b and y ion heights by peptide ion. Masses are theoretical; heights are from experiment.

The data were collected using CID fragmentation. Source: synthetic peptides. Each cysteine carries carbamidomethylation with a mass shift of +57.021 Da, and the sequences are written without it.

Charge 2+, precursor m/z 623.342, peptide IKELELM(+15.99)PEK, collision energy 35
• mz: 242.186, int: 15 <b2>
• mz: 276.155, int: 1 <y2>
• mz: 371.229, int: 14 <b3>
• mz: 373.208, int: 23 <y3>
• mz: 437.241, int: 1 <b7^2+>
• mz: 438.231, int: 1 <y7^2+>
• mz: 484.313, int: 6 <b4>
• mz: 520.244, int: 13 <y4>
• mz: 550.289, int: 1 <b9^2+>
• mz: 566.800, int: 45 <y9^2+>
• mz: 613.356, int: 11 <b5>
• mz: 633.328, int: 13 <y5>
• mz: 726.440, int: 8 <b6>
• mz: 762.370, int: 21 <y6>
• mz: 873.475, int: 22 <b7>
• mz: 875.454, int: 36 <y7>
• mz: 970.528, int: 1 <b8>
• mz: 1004.497, int: 100 <y8>
• mz: 1099.570, int: 8 <b9>
• mz: 1132.592, int: 1 <y9>

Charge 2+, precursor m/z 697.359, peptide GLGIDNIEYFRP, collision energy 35
• mz: 228.134, int: 2 <b3>
• mz: 272.172, int: 10 <y2>
• mz: 341.218, int: 4 <b4>
• mz: 419.240, int: 12 <y3>
• mz: 456.245, int: 5 <b5>
• mz: 527.254, int: 1 <y8^2+>
• mz: 570.288, int: 1 <b6>
• mz: 582.303, int: 24 <y4>
• mz: 583.796, int: 4 <y9^2+>
• mz: 612.306, int: 4 <y10^2+>
• mz: 639.828, int: 100 <b11^2+>
• mz: 668.848, int: 9 <y11^2+>
• mz: 683.372, int: 8 <b7>
• mz: 711.346, int: 32 <y5>
• mz: 812.415, int: 6 <b8>
• mz: 824.430, int: 7 <y6>
• mz: 938.473, int: 14 <y7>
• mz: 975.478, int: 6 <b9>
• mz: 1053.500, int: 28 <y8>
• mz: 1122.547, int: 12 <b10>
• mz: 1166.584, int: 3 <y9>
• mz: 1223.605, int: 3 <y10>
• mz: 1278.648, int: 7 <b11>

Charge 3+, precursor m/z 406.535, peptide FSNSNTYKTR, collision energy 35
• mz: 175.119, int: 1 <y1>
• mz: 235.108, int: 19 <b2>
• mz: 276.167, int: 2 <y2>
• mz: 284.166, int: 1 <y4^2+>
• mz: 334.690, int: 1 <y5^2+>
• mz: 349.151, int: 1 <b3>
• mz: 391.711, int: 7 <y6^2+>
• mz: 404.262, int: 1 <y3>
• mz: 435.227, int: 12 <y7^2+>
• mz: 436.183, int: 7 <b4>
• mz: 471.719, int: 1 <b8^2+>
• mz: 492.249, int: 100 <y8^2+>
• mz: 522.243, int: 1 <b9^2+>
• mz: 535.765, int: 78 <y9^2+>
• mz: 550.226, int: 1 <b5>
• mz: 567.325, int: 1 <y4>
• mz: 651.273, int: 1 <b6>
• mz: 668.373, int: 1 <y5>
• mz: 782.416, int: 1 <y6>
• mz: 814.337, int: 1 <b7>
• mz: 869.448, int: 1 <y7>

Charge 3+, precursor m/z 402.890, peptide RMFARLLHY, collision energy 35
• mz: 144.578, int: 1 <b2^2+>
• mz: 160.074, int: 1 <y2^2+>
• mz: 182.081, int: 20 <y1>
• mz: 218.112, int: 1 <b3^2+>
• mz: 273.158, int: 1 <y4^2+>
• mz: 288.149, int: 1 <b2>
• mz: 319.140, int: 3 <y2>
• mz: 331.681, int: 6 <b5^2+>
• mz: 351.208, int: 1 <y5^2+>
• mz: 386.727, int: 1 <y6^2+>
• mz: 388.223, int: 9 <b6^2+>
• mz: 432.224, int: 2 <y3>
• mz: 435.217, int: 1 <b3>
• mz: 444.765, int: 41 <b7^2+>
• mz: 460.261, int: 1 <y7^2+>
• mz: 506.254, int: 1 <b4>
• mz: 513.295, int: 100 <b8^2+>
• mz: 525.781, int: 1 <y8^2+>
• mz: 545.308, int: 1 <y4>
• mz: 662.356, int: 1 <b5>
• mz: 701.409, int: 1 <y5>
• mz: 772.446, int: 1 <y6>
• mz: 775.440, int: 1 <b6>
• mz: 888.524, int: 1 <b7>
• mz: 919.515, int: 1 <y7>
• mz: 1050.555, int: 1 <y8>

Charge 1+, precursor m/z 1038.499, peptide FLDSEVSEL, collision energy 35
• mz: 348.177, int: 1 <y3>
• mz: 376.187, int: 7 <b3>
• mz: 447.245, int: 1 <y4>
• mz: 463.219, int: 9 <b4>
• mz: 576.288, int: 8 <y5>
• mz: 592.261, int: 27 <b5>
• mz: 663.320, int: 11 <y6>
• mz: 691.330, int: 64 <b6>
• mz: 778.346, int: 32 <y7>
• mz: 778.362, int: 32 <b7>
• mz: 891.431, int: 2 <y8>
• mz: 907.404, int: 100 <b8>